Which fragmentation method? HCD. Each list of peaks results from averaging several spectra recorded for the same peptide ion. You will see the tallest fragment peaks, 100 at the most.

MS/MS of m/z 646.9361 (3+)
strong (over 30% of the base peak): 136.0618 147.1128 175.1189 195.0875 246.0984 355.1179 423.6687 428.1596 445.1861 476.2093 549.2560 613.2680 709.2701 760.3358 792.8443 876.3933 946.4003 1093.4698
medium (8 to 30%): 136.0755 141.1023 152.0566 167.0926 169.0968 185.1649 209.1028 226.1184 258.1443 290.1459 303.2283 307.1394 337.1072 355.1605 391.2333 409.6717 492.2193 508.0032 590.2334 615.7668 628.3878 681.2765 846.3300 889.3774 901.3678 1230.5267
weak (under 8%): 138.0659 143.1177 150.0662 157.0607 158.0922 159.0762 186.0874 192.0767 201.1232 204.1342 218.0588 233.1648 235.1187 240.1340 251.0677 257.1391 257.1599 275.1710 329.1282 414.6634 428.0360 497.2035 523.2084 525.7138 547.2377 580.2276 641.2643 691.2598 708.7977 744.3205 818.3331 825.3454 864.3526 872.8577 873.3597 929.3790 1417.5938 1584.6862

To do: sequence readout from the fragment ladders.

Precursor (3+) at m/z 646.9361: neutral mass 1937.786 Da.

For the y series, read from the C-terminus and start from water plus a proton (19.018):
y1 175.1189: +156.1011 = R
y2 290.1459: +115.0270 = D
y 476.2093: +186.0634 = maybe W, or A + D, or E + G; order not shown
y 613.2680: +137.0587 = H
y 760.3358: +147.0678 = F
y 889.3774: +129.0416 = E
y 946.4003: +57.0229 = G
y 1093.4698: +147.0695 = F
y 1230.5267: +137.0569 = H
y 1584.6862: +354.1595 = an unread stretch
Between the last y ion and the whole peptide (MH+): 354.11 = an unread stretch

b ions: N-terminus first, starting mass one proton (1.007):
b2 195.0875: +194.0802 = maybe G + H; order not shown
b 355.1179: +160.0304 = maybe C + G; order not shown
b 523.2084: +168.0905 = maybe A + P; order not shown
b 580.2276: +57.0192 = G
b 709.2701: +129.0425 = E
b 846.3300: +137.0599 = H

Together the steps give {194.0802}{160.0304}{168.0905}GEHFGEFH{186.0634}DR, with each open stretch written as its mass.

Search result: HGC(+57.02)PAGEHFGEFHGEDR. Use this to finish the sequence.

194.0802: HG, 194.080 by calculation
160.0304: C(+57.02), 160.031 by calculation
168.0905: PA, 168.090 by calculation
186.0634: GE, 186.064 by calculation
Its calculated mass is 1937.786 Da, and the precursor gives 1937.786.

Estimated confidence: 99%
Marked peaks: int. PA-CO 141.1023, y1-NH3 158.0922, a2 167.0926, int. PA 169.0968, y1 175.1189, b2 195.0875, int. GC(+57.02) 218.0588, int. PAG 226.1184, y2 290.1459, y5²⁺ 307.1394, int. C(+57.02)PA 329.1282, b3-H2O 337.1072, b3 355.1179, int. PAGE 355.1605, b8-H2O²⁺ 414.6634, b8²⁺ 423.6687, y4 476.2093, int. PAGEH 492.2193, b9²⁺ 497.2035, b5 523.2084, b10²⁺ 525.7138, y9²⁺ 547.2377, b6 580.2276, b11²⁺ 590.2334, y5 613.2680, y10²⁺ 615.7668, precursor-NH3³⁺ 641.2643, a7 681.2765, b7-H2O 691.2598, y12²⁺ 708.7977, b7 709.2701, y13²⁺ 744.3205, y6 760.3358, y14²⁺ 792.8443, a8 818.3331, b8 846.3300, y15-NH3²⁺ 864.3526, y15²⁺ 872.8577, y15²⁺ M+1 873.3597, y7 889.3774, y16²⁺ 901.3678, y8-NH3 929.3790, y8 946.4003, y9 1093.4698, y10 1230.5267, y14 1584.6862